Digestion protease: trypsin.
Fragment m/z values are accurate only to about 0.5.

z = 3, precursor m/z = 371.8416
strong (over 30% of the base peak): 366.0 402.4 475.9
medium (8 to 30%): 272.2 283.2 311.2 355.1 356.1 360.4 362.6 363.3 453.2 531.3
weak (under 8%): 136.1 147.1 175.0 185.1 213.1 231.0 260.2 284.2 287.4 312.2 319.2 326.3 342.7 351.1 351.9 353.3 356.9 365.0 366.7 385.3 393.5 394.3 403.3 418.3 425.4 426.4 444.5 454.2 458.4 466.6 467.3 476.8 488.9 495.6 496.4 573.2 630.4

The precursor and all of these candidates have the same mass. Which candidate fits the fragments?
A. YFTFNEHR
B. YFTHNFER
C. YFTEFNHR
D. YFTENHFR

Result: C, YFTEFNHR.

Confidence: firm, 99%
Peak labels: {"573.2": "y4", "287.4": "y4^2+", "351.9": "y5^2+", "402.4": "y6^2+", "475.9": "y7^2+", "311.2": "b2", "283.2": "a2", "366.0": "parent-18^3+"}